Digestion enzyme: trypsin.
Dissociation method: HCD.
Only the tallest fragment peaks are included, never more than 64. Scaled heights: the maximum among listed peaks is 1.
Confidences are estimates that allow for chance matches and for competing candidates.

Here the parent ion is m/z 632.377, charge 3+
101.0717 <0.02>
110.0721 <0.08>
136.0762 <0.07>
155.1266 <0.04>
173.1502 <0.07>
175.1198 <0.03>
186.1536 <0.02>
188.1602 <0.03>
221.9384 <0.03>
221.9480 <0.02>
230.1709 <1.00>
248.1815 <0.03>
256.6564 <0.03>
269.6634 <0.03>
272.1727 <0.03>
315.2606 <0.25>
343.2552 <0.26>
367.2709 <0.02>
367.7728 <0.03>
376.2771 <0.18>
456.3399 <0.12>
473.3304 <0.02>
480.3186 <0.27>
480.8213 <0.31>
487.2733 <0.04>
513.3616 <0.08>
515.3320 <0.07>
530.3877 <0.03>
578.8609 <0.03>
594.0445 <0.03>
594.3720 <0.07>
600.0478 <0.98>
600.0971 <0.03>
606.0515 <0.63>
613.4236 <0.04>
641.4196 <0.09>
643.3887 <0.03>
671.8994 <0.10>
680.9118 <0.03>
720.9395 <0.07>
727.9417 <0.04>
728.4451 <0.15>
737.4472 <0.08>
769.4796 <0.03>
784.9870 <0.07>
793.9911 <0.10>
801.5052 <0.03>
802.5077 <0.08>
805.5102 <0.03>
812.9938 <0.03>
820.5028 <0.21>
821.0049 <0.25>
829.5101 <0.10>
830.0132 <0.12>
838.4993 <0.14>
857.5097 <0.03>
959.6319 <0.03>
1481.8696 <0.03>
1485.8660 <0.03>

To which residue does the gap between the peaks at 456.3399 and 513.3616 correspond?
For a gap of 57.0217, the match is glycine (G), with residue mass 57.0215.

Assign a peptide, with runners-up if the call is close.
[+229.1629]-ILGQQS[+79.9663]PEK[+229.1629]K[+229.1629]
How sure: very strong

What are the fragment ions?
101.0717 imm. Q, 230.1709 intact tag, 315.2606 a1+, 343.2552 b1+, 367.2709 y2++, 376.2771 y1+, 456.3399 b2+, 480.3186 y4++, 480.8213 y4++ isotope, 513.3616 b3+, 578.8609 y6-H3PO4++, 613.4236 a4+, 641.4196 b4+, 727.9417 y9-H3PO4++, 769.4796 b5+, 838.4993 b6-H3PO4+, 959.6319 y4+

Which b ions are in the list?
b1, b2, b3, b4 and b5.

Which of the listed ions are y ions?
y1, y2 and y4.